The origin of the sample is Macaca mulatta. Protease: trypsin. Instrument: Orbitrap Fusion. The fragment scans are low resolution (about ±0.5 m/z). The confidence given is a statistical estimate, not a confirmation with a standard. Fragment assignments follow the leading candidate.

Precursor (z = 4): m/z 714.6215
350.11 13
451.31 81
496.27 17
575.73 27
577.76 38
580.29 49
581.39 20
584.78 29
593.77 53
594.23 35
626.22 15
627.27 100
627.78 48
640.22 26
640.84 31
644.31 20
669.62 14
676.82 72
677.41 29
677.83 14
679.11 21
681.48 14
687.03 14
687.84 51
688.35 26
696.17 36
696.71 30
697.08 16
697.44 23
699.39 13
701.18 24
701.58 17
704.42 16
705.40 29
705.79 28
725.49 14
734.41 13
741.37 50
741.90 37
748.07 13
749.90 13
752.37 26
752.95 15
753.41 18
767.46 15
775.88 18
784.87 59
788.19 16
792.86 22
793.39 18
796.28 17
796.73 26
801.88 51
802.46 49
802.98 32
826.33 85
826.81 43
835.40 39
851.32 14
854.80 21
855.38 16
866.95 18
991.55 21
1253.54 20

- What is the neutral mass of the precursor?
  2854.457 Da, obtained as 4 × (m/z − 1.00728).

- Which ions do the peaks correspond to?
  451.31 y1 +K[TMTpro]
580.29 y2 +E
681.48 y3 +T
687.84 y10(2+)
752.37 y11(2+) +E
801.88 y12(2+) +V
851.32 y13(2+) +V
734.41 b4
991.55 b7 +GAE
1253.54 b9 +YV
676.82 b10(2+) +V
741.37 b11(2+) +E
784.87 b12(2+) +S
835.40 b13(2+) +T
775.88 b12-H2O(2+)
581.39 y2 iso1

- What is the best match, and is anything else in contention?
  [TMTpro]-WGDAGAEYVVESTGVFTTTEK[TMTpro], probability 0.99

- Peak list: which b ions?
  b4, b7, b9, b10, b11, b12 and b13.

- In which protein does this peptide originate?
  Glyceraldehyde-3-phosphate dehydrogenase (GAPDH, I2CWU4), residues 87 to 107.

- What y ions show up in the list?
  y1, y2, y3, y10, y11, y12 and y13.

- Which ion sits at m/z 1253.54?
  m/z 1253.54, ion b9, the first 9 residues (WGDAGAEYV), charge 1+.